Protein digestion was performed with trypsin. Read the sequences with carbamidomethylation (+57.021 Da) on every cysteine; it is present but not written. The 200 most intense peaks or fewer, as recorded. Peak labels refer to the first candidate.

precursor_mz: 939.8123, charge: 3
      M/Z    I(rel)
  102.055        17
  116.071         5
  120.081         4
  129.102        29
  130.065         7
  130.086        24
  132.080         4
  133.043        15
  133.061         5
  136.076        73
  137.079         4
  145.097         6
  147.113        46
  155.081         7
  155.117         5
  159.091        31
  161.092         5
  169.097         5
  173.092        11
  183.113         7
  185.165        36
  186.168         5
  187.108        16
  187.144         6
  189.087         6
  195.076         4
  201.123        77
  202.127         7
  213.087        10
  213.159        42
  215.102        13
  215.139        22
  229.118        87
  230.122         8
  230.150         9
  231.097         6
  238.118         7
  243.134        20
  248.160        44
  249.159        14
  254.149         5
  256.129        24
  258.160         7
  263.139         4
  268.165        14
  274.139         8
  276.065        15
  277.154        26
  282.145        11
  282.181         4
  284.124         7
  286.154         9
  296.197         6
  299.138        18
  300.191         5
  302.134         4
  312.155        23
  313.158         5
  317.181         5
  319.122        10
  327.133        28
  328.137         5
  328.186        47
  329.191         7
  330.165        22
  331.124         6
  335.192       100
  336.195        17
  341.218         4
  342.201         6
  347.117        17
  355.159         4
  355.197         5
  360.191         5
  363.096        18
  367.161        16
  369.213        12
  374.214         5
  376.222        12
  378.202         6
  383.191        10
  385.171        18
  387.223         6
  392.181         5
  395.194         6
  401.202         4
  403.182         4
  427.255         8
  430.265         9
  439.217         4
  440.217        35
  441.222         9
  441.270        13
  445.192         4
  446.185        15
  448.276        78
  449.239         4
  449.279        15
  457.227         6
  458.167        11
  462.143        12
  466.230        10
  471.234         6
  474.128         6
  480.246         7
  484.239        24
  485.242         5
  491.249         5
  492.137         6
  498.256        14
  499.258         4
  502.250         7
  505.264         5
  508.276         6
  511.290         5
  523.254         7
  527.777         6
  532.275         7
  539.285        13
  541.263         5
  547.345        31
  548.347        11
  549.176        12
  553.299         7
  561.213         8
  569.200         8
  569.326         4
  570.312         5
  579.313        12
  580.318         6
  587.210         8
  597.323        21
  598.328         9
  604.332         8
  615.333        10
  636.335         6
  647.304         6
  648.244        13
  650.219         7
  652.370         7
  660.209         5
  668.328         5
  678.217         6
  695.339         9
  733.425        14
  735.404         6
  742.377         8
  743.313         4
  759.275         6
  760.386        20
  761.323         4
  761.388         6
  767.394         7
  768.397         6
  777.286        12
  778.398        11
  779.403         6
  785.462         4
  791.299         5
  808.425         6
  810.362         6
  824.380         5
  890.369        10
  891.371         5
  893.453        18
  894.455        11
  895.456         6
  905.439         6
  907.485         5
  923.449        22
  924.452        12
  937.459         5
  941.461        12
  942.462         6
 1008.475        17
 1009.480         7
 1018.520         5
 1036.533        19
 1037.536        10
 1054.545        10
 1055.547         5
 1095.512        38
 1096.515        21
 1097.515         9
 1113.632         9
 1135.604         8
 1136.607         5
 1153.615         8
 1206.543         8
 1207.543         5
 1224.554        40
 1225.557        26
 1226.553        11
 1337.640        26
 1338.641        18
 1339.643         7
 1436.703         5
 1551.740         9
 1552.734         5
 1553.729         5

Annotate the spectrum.
immonium E at 102.055, y2-NH3++ at 116.071, y1-H2O+ at 129.102, y1-NH3+ at 130.086, immonium C(cam) at 133.043, immonium Y at 136.076, immonium Y isotope at 137.079, int(TA-CO) at 145.097, y1+ at 147.113, int(TA-H2O) at 155.081, immonium W at 159.091, int(ST-CO) at 161.092, int(TA) at 173.092, int(LV-CO) at 185.165, int(LV-CO) isotope at 186.168, int(DV-CO) at 187.108, int(TI-CO) at 187.144, int(ST) at 189.087, a2+ at 201.123, a2+ isotope at 202.127, int(ET-H2O) at 213.087, int(LV) at 213.159, int(DV) at 215.102, int(TI) at 215.139, b2+ at 229.118, b2+ isotope at 230.122, y2-H2O+ at 230.150, int(ET) at 231.097, int(IE) at 243.134, y2+ at 248.160, int(IY-CO) at 249.159, int(TAT-H2O) at 256.129, int(WV-CO) at 258.160, int(TAT) at 274.139, int(DC) at 276.065, int(IY) at 277.154, int(VLS-H2O) at 282.181, int(ETA-H2O) at 284.124, int(WV) at 286.154, int(YY-CO) at 299.138, int(VLS) at 300.191, int(ETA) at 302.134, b3-H2O+ at 312.155, b3-H2O+ isotope at 313.158, y3-H2O+ at 317.181, int(CW-CO) at 319.122, int(YY) at 327.133, int(YY) isotope at 328.137, int(VLD) at 328.186, int(VLD) isotope at 329.191, b3+ at 330.165, y3+ at 335.192, y3+ isotope at 336.195, int(VIE) at 342.201, int(CW) at 347.117, int(TIY-H2O) at 360.191, int(SDC) at 363.096, int(YLV) at 376.222, int(TIY) at 378.202, b4-H2O+ at 383.191, int(TATI) at 387.223, b4+ at 401.202, int(ETAT) at 403.182, int(VLDV) at 427.255, y4-H2O+ at 430.265, int(IYY) at 440.217, int(IYY) isotope at 441.222, int(LVLD) at 441.270, int(IESD) at 445.192, int(CWV) at 446.185, y4+ at 448.276, int(ATIY) at 449.239, y4+ isotope at 449.279, int(DVIE) at 457.227, int(DCW) at 462.143, b5-H2O+ at 484.239, b5-H2O+ isotope at 485.242, int(ESDC) at 492.137, b5+ at 502.250, int(YYLV) at 539.285, int(TIYY) at 541.263, y5+ at 547.345, y5+ isotope at 548.347, int(SDCW) at 549.176, int(IYYL) at 553.299, int(DCWV) at 561.213, b6-H2O+ at 597.323, b6-H2O+ isotope at 598.328, b6+ at 615.333, y6+ at 733.425, b7-H2O+ at 760.386, b7-H2O+ isotope at 761.388, b7+ at 778.398, b7+ isotope at 779.403, y7+ at 893.453, y7+ isotope at 894.455, y7+ 2nd isotope at 895.456, b8-H2O+ at 923.449, b8-H2O+ isotope at 924.452, b8+ at 941.461, b8+ isotope at 942.462, y8+ at 1008.475, y8+ isotope at 1009.480, b9-H2O+ at 1036.533, b9-H2O+ isotope at 1037.536, b9+ at 1054.545, b9+ isotope at 1055.547, y9+ at 1095.512, y9+ isotope at 1096.515, y9+ 2nd isotope at 1097.515, b10-H2O+ at 1135.604, b10-H2O+ isotope at 1136.607, b10+ at 1153.615, y10-H2O+ at 1206.543, y10-H2O+ isotope at 1207.543, y10+ at 1224.554, y10+ isotope at 1225.557, y10+ 2nd isotope at 1226.553, y11+ at 1337.640, y11+ isotope at 1338.641, y11+ 2nd isotope at 1339.643, y12+ at 1436.703, y13+ at 1551.740, y13+ isotope at 1552.734, y13+ 2nd isotope at 1553.729

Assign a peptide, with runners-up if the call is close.
VETATIYYLVLDVIESDCWVLSTK
Posterior probability: 0.99
Other candidates: nothing close

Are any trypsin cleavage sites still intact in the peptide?
None were missed.

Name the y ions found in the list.
y1, y2, y3, y4, y5, y6, y7, y8, y9, y10, y11, y12 and y13.

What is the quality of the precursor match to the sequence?
Error -1.5 ppm vs. calculated m/z 939.8137.